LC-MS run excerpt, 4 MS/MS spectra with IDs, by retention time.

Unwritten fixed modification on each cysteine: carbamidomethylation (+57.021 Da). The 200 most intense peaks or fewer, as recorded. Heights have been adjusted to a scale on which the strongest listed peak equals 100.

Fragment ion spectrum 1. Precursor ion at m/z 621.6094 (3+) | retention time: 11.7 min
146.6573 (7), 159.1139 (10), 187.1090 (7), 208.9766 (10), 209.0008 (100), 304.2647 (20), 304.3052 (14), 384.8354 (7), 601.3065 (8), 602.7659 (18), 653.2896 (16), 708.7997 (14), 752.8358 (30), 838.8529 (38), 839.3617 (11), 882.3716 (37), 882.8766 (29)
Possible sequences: {"VSGDAQTGGEDEGAERER": 0.90}
Mass error: +1.4 ppm
Bonds covered: 5 of 17
Fragment assignments: 838.8529 y16++ | 882.3716 y17++ | 752.8358 y14++ | 882.8766 y17++ M+1 | 602.7659 y11++ | 653.2896 y12++ | 708.7997 y13-NH3++ | 839.3617 y16++ M+1 | 159.1139 a2 | 187.1090 b2

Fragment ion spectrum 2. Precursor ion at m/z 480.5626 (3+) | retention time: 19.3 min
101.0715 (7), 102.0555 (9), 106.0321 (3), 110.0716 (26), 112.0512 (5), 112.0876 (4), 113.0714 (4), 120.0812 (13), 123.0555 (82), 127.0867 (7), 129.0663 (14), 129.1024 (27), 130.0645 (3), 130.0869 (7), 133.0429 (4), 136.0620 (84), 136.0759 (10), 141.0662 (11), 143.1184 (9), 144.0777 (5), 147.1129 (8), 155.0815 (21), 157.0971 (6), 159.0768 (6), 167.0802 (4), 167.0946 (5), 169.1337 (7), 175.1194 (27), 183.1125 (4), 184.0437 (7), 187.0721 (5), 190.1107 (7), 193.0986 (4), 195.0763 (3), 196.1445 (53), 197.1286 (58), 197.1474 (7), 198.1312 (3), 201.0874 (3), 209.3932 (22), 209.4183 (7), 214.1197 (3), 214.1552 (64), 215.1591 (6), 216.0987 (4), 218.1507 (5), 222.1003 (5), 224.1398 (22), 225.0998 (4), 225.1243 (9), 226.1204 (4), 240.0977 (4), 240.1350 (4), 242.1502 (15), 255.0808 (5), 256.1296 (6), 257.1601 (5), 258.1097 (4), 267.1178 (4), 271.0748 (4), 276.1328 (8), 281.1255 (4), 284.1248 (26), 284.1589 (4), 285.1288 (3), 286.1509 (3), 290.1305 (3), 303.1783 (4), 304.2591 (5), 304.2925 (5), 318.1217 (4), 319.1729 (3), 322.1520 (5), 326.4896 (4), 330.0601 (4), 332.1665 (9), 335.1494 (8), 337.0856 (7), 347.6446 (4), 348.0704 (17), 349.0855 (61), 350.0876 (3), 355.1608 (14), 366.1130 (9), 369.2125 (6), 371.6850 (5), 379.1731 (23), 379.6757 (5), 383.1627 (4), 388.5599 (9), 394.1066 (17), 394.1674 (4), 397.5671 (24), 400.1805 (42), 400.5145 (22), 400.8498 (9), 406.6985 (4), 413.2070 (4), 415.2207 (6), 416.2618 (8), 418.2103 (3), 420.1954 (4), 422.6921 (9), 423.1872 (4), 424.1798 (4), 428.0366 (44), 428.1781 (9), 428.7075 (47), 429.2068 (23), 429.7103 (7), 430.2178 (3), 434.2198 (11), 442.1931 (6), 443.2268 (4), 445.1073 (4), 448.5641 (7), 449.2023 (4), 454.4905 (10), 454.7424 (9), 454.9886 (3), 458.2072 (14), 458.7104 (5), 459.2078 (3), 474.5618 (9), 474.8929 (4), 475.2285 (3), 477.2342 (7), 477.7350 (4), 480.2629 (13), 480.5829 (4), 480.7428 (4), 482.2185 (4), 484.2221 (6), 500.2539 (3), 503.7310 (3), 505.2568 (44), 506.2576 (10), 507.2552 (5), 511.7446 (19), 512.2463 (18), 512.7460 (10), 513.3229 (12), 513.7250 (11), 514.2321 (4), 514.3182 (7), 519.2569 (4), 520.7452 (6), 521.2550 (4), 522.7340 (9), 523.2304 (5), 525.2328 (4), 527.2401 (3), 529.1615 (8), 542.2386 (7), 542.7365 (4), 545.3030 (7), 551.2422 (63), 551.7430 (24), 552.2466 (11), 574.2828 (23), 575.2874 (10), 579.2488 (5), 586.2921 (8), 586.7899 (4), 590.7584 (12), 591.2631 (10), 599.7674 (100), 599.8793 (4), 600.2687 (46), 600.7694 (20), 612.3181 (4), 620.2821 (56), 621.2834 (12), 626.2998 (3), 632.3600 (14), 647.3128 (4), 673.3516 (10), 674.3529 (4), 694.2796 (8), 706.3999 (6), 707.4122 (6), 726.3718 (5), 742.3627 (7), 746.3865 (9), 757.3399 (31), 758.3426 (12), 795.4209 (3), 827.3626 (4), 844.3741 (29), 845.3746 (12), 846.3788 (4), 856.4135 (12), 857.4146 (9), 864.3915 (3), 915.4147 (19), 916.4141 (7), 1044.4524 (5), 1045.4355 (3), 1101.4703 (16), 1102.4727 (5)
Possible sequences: {"QLPGEASHDAVCR": 0.99}
Mass error: +2.5 ppm
Bonds covered: 11 of 12
Fragment assignments: 599.7674 y11++ | 214.1552 a2 | 551.2422 y10++ | 620.2821 y5 | 600.2687 y11++ M+1 | 505.2568 y4 | 400.1805 y11+++ | 757.3399 y6 | 844.3741 y7 | 175.1194 y1 | 284.1248 int(PGE) | 110.0716 imm. H | 551.7430 y10++ M+1 | 379.1731 y6++ | 400.5145 y11+++ M+1 | 224.1398 b2-H2O | 600.7694 y11++ M+2 | 915.4147 y8 | 1101.4703 y10 | 242.1502 b2 | 458.2072 y8++ | 355.1608 int(PGEA) | 621.2834 y5 M+1 | 590.7584 y11-H2O++ | 758.3426 y6 M+1 | 845.3746 y7 M+1 | 434.2198 y3 | 552.2466 y10++ M+2 | 513.7250 y9-H2O++ | 591.2631 y11-H2O++ M+1 | 506.2576 y4 M+1 | 474.5618 parent-H2O+++ | 422.6921 y7++ | 522.7340 y9++ | 400.8498 y11+++ M+2 | 102.0555 imm. E | 225.1243 b2-NH3 | 335.1494 y2 | 916.4141 y8 M+1 | 101.0715 a1 | 542.2386 y10-H2O++ | 442.1931 int(PGEAS) | 215.1591 a2 M+1 | 458.7104 y8++ M+1 | 379.6757 y6++ M+1 | 1044.4524 y9 | 1102.4727 y10 M+1 | 579.2488 int(PGEASH) | 449.2023 y8-H2O++ | 474.8929 parent-H2O+++ M+1 | 258.1097 int(GEA) | 647.3128 y12-H2O++ | 133.0429 imm. C(cam) | 542.7365 y10-H2O++ M+1 | 112.0876 imm. R-NH3 | 240.0977 int(GEA-H2O) | 846.3788 y7 M+2 | 318.1217 y2-NH3 | 475.2285 parent-H2O+++ M+2 | 459.2078 y8++ M+2 | 503.7310 b10++ | 285.1288 int(PGE) M+1

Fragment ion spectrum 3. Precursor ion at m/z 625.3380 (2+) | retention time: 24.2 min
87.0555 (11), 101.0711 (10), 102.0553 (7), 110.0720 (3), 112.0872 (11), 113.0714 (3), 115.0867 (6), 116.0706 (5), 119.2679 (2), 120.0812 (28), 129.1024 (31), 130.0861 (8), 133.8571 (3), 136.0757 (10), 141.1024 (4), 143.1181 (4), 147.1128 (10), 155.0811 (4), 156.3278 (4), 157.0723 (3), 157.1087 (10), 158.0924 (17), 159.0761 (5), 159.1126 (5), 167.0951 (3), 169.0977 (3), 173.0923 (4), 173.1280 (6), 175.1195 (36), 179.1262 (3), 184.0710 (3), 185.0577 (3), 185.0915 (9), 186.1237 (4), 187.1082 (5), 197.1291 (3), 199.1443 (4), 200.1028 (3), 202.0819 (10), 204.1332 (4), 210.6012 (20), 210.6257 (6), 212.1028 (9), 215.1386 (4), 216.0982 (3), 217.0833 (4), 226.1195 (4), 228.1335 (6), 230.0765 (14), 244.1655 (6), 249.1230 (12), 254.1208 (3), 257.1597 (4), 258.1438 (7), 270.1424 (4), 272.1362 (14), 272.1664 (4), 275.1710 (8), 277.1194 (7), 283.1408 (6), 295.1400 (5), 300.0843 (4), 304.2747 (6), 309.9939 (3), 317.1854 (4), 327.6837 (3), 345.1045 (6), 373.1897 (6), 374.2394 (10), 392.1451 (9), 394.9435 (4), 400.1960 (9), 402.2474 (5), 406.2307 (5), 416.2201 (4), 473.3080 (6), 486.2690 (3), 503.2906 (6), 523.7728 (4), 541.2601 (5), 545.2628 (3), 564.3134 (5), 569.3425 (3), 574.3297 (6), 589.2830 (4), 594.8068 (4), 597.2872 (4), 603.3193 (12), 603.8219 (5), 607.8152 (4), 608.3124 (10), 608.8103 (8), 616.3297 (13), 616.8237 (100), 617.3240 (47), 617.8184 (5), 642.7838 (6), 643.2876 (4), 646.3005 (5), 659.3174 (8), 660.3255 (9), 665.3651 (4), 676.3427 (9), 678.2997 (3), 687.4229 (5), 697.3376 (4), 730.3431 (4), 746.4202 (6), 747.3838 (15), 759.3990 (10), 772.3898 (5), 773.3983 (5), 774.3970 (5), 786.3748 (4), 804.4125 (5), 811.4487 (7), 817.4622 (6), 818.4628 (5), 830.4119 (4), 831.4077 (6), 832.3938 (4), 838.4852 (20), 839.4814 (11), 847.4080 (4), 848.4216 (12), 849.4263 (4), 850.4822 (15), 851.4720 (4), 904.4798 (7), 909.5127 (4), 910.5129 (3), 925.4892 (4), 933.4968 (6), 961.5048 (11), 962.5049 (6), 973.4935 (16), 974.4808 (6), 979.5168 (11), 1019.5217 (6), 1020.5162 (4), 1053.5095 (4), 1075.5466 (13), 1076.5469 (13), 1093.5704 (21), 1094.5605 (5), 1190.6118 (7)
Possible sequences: {"RNEYLATLNR": 0.99}
Mass error: +3.2 ppm
Bonds covered: 9 of 9
Fragment assignments: 616.8237 parent-NH3++ | 617.3240 parent-NH3++ M+1 | 175.1195 y1 | 1093.5704 y9 | 158.0924 y1-NH3 | 747.3838 b6 | 850.4822 y7 | 272.1362 y2-NH3 | 1075.5466 b9 | 616.3297 parent-H2O++ | 1076.5469 b9 M+1 | 848.4216 b7 | 112.0872 imm. R-NH3 | 961.5048 b8 | 87.0555 imm. N | 979.5168 y8 | 136.0757 imm. Y | 157.1087 y1-H2O | 400.1960 b3 | 676.3427 b5 | 659.3174 b5-NH3 | 102.0553 imm. E | 962.5049 b8 M+1 | 831.4077 b7-NH3 | 574.3297 y5 | 503.2906 y4 | 687.4229 y6 | 402.2474 y3 | 849.4263 b7 M+1 | 830.4119 b7-H2O | 730.3431 b6-NH3 | 486.2690 y4-NH3 | 254.1208 b2-NH3

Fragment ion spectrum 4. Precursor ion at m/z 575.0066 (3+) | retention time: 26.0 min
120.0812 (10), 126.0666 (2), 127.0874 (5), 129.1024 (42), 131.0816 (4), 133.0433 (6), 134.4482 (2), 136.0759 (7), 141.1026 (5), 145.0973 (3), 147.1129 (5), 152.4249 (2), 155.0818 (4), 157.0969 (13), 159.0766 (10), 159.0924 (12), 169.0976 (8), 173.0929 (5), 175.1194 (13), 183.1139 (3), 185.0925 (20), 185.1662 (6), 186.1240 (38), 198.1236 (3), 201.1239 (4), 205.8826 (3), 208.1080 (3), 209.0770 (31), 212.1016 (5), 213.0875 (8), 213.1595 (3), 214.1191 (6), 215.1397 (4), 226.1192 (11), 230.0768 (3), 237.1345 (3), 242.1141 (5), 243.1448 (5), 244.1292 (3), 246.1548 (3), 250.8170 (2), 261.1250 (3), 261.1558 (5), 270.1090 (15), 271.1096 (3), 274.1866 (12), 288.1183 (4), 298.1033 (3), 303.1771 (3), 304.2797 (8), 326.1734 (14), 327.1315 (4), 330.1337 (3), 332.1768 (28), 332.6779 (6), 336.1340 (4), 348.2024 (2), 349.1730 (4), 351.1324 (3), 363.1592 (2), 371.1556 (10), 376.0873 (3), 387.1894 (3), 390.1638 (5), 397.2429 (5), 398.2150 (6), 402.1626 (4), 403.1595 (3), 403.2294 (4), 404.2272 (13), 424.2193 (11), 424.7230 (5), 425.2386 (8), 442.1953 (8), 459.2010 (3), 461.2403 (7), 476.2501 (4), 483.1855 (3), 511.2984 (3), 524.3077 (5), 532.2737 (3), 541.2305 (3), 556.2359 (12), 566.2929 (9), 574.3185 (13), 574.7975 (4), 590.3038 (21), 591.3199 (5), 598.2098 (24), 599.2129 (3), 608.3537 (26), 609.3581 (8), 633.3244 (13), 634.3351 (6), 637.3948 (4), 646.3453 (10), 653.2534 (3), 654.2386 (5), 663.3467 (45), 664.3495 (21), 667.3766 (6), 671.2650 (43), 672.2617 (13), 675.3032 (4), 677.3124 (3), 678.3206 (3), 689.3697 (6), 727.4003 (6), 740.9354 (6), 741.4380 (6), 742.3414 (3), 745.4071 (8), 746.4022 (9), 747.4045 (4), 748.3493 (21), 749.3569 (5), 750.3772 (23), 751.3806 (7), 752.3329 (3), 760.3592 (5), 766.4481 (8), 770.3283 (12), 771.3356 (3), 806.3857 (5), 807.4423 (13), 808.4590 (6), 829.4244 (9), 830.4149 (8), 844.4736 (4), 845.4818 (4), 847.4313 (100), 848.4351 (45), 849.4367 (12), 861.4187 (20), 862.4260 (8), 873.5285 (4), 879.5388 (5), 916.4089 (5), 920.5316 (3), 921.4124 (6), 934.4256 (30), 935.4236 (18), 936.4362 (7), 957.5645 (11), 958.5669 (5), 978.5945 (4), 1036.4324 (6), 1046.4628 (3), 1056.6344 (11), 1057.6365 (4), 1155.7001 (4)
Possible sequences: {"KNPDLVVLVHPLHNK": 0.90}
Mass error: +2.3 ppm
Bonds covered: 11 of 14
Fragment assignments: 129.1024 y1-H2O | 608.3537 y5 | 1056.6344 y9 | 226.1192 b2-NH3 | 957.5645 y8 | 766.4481 b7 | 609.3581 y5 M+1 | 745.4071 y6 | 740.9354 y13++ | 667.3766 b6 | 741.4380 y13++ M+1 | 398.2150 y3 | 261.1558 y2 | 147.1129 y1 | 879.5388 b8 | 243.1448 b2 | 591.3199 y5-NH3 | 958.5669 y8 M+1 | 1057.6365 y9 M+1 | 844.4736 y7 | 978.5945 b9 | 1155.7001 y10 | 131.0816 y2++ | 845.4818 y7 M+1 | 511.2984 y4 | 244.1292 y2-NH3

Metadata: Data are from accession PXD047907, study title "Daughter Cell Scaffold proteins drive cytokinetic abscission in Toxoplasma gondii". The sample under study is from Toxoplasma gondii GT1. The study characterises Daughter Cell Scaffold proteins (DCS1, DCS2, PP2A-B2/DCS3) needed for cytokinetic abscission in Toxoplasma gondii tachyzoites. HA-tagged auxin-degradable strains and the parental Tir1 strain were used in anti-HA co-immunoprecipitations, with input and bound fractions analysed by mass spectrometry to find interacting partners. Tachyzoite lysates immunoprecipitated with anti-HA (Protein A beads); inputs urea/trypsin digested, IPs digested with iST kit (Trypsin/LysC); nanoLC C18 90 min gradient on Q Exactive HF, DDA top20 HCD. Proteins were subjected to digestion with trypsin.